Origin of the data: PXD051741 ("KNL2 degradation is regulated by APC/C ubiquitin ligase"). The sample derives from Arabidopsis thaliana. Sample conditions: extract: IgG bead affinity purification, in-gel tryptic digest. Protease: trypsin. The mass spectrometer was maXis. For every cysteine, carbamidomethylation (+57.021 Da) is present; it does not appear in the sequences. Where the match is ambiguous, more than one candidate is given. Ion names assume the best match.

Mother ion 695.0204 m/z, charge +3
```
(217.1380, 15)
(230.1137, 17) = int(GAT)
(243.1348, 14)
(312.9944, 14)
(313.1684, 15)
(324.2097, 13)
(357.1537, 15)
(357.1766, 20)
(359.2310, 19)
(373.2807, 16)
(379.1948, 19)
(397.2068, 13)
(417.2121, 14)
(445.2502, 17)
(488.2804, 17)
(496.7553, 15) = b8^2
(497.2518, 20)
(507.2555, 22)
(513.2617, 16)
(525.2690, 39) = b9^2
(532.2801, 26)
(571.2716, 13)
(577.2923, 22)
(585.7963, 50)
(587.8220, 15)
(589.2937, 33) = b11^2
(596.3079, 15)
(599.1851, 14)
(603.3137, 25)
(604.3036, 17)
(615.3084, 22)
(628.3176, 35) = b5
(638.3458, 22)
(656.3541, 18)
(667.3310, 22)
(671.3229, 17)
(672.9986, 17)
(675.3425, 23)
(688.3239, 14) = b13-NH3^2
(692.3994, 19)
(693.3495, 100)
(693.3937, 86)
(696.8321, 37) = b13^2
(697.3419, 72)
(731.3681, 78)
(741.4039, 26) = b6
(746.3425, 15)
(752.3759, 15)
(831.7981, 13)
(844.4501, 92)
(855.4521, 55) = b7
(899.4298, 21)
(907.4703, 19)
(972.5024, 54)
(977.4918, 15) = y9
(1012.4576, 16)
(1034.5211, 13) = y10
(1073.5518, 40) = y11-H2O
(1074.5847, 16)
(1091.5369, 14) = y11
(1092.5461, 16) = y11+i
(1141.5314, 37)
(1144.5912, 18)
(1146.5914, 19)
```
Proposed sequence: GRDWILNHGGATNITSWGK
Confidence: fairly confident
Modified residues: none
Calculated monoisotopic mass: 2082.0395 Da
Error: -0.1 ppm
Intensity explained: 22%
Residues the ladder does not order: G1-I5, T12-N13, I14-K19
Looks chimeric with: ELATQIQDEALR (2+, m/z 693.86): b2 243.1348, y4 488.2804, b6 656.3541, y6 731.3681, y7 844.4501, y8 972.5024, y10 1144.5912